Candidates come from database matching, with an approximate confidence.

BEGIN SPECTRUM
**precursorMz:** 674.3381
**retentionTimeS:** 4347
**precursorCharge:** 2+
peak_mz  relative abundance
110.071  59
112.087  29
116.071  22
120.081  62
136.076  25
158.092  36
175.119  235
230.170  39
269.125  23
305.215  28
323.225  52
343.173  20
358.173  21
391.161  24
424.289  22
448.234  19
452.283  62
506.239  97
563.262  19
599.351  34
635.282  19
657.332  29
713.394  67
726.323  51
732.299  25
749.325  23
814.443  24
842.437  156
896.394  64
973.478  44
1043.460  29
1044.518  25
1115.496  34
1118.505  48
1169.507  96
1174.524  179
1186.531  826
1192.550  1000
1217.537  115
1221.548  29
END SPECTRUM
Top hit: (tmtpro)-FFNEMAER 99%
PTMs: a TMTpro tag on the N-terminus | Chemical formula: C54[13C]7H91N13[15N]2O17S | Calculated mass: 1346.6614 Da | Precursor error: +0.2 ppm | Explained intensity: 29% | Backbone bonds with an ion: 7 of 7 | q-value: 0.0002 | From protein: Small G protein signaling modulator 1 (Sgsm1, A0A8I6A6E1) | Observed mass: 1346.662 Da
Annotated peaks: immonium R-NH3 112.09, immonium F 120.08, y(1)-NH3 158.09, y(1) 175.12, cleaved tag 305.22, y(3)-NH3 358.17, internal FNE 391.16, a(1) 424.29, b(1) 452.28, y(4) 506.24, b(2) 599.35, y(5) 635.28, b(3) 713.39, y(6)-NH3 732.30, y(6) 749.33, a(4) 814.44, b(4) 842.44, y(7) 896.39, b(5) 973.48, b(6) 1044.52

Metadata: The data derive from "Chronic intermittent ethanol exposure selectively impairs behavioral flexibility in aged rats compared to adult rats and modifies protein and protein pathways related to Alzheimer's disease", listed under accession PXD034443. organism=Rattus norvegicus. Conditions of this sample: material: hippocampus; time: young adult (8 weeks old at start); tmt mix: ethanol gavage and water gavage rats; fraction: 3. Proteolysis was carried out with trypsin. Data were collected on Q Exactive HF.